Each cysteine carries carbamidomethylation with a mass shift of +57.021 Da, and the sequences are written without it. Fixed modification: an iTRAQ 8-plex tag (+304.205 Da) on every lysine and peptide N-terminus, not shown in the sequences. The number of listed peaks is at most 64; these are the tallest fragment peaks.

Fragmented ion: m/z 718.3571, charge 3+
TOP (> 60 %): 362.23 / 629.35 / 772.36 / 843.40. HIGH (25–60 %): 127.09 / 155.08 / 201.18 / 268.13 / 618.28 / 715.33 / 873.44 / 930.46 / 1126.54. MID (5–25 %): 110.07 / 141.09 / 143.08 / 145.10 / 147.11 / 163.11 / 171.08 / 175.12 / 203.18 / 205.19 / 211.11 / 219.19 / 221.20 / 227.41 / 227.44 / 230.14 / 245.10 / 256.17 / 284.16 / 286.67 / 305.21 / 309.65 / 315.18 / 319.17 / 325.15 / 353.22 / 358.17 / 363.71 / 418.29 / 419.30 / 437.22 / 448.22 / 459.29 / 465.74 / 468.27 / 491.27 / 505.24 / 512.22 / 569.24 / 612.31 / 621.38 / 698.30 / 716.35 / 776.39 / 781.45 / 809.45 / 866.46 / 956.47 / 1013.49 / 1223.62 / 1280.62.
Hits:
#1 GPP[Oxidation]GPM[Oxidation]GPP[Oxidation]GLAGPP[Oxidation]GESGR - 0.65
#2 GPP[Oxidation]GP[Oxidation]MGPP[Oxidation]GLAGPP[Oxidation]GESGR - 0.10
Annotated peaks (top candidate): 127.09 = internal GP-CO | 143.08 = internal P[Oxidation]G-CO | 155.08 = internal GP | 171.08 = internal P[Oxidation]G | 175.12 = y1 | 211.11 = internal PP[Oxidation] | 245.10 = internal PM[Oxidation] | 268.13 = internal PP[Oxidation]G | 284.16 = internal P[Oxidation]GL | 305.21 = whole tag | 309.65 = y6^2 | 319.17 = y3 | 325.15 = internal GPP[Oxidation]G | 358.17 = y7^2 | 362.23 = b1 | 448.22 = y4 | 459.29 = b2 | 505.24 = y5 | 512.22 = internal PP[Oxidation]GPM[Oxidation] | 569.24 = internal PP[Oxidation]GPM[Oxidation]G | 612.31 = y13^2 | 618.28 = y6 | 629.35 = b4 | 698.30 = y7-NH3 | 715.33 = y7 | 772.36 = y8 | 809.45 = b6-CH4SO | 843.40 = y9 | 866.46 = b7-CH4SO | 873.44 = b6 | 930.46 = b7 | 956.47 = y10 | 1013.49 = y11 | 1126.54 = y12 | 1223.62 = y13 | 1280.62 = y14

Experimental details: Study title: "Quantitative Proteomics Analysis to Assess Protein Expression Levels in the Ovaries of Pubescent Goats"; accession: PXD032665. This one is from Capra hircus. Sample conditions: strain: Anhui white goat; material: ovary; itraq mix: prepubertal and pubertal ovaries. Peptides were produced with trypsin as the protease. Data were collected on Q Exactive HF.